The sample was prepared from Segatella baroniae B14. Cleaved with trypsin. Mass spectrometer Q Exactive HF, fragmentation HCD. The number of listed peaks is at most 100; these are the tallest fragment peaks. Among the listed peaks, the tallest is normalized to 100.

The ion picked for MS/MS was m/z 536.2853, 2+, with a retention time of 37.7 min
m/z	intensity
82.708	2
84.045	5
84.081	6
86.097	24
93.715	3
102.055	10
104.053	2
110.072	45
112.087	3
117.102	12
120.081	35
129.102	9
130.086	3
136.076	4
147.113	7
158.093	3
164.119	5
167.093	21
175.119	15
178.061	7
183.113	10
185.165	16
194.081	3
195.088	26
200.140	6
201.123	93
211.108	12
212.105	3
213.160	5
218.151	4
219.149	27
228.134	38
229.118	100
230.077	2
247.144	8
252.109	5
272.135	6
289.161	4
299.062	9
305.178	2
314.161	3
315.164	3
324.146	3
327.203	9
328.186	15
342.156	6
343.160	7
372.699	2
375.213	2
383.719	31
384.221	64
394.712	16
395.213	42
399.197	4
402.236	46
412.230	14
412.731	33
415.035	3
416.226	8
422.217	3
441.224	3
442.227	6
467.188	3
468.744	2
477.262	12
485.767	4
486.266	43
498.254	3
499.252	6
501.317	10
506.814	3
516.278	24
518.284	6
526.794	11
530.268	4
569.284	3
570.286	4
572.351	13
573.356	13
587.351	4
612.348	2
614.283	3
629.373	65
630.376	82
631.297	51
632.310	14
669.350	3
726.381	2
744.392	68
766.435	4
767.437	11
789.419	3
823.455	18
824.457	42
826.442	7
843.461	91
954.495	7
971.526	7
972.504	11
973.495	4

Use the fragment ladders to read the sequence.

The precursor appears at m/z 536.2853 with charge 2+; its neutral mass is 1070.556 Da.

From the C-terminus, the y series, with water plus one proton (19.018) as its origin:
y1 147.113: +128.095 = K
y2 218.151: +71.038 = A
y3 305.178: +87.027 = S
y4 402.236: +97.058 = P
y5 516.278: +114.042 = N
y6 631.297: +115.019 = D
y7 744.392: +113.095 = L/I
y8 843.461: +99.069 = V
y9 972.504: +129.043 = E
From the final y ion to the full peptide (MH+): 99.06 = V

b ions: N-terminus first, starting mass one proton (1.007):
b2 229.118: +228.111 = possibly D + L/I, or E + V, or M + P (order not shown)
b3 328.186: +99.068 = V

Assigned peptide VEVIDNPSAK, theoretical mass 1070.561 Da. The masses do not tell L from I, so that choice is not read from the ladders.

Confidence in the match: very high
Peak identities: 147.113 is y_1, 218.151 is y_2, 305.178 is y_3, 402.236 is y_4, 516.278 is y_5, 631.297 is y_6, 744.392 is y_7, 372.699 is y_7²⁺, 843.461 is y_8, 972.504 is y_9, 229.118 is b_2, 328.186 is b_3, 129.102 is y_1-H2O, 130.086 is y_1-NH3, 200.140 is y_2-H2O, 384.221 is y_4-H2O, 499.252 is y_5-NH3, 614.283 is y_6-NH3, 726.381 is y_7-H2O, 826.442 is y_8-NH3, 954.495 is y_9-H2O, 211.108 is b_2-H2O, 201.123 is a_2, 185.165 is VI-CO internal, 212.105 is NP internal, 213.160 is VI internal, 230.077 is DN internal, 343.160 is IDN internal, 442.227 is VIDN internal, 84.045 is imm. E-H2O, 84.081 is imm. K-NH3, 86.097 is imm. L/I, 102.055 is imm. E
Probably mixed in: VFGHGAVINR (2+), giving 175.119 is y_1, 247.144 is b_2, 289.161 is y_2, 441.224 is b_4, 501.317 is y_4, 569.284 is b_6, 572.351 is y_5, 629.373 is y_6, 766.435 is y_7, 823.455 is y_8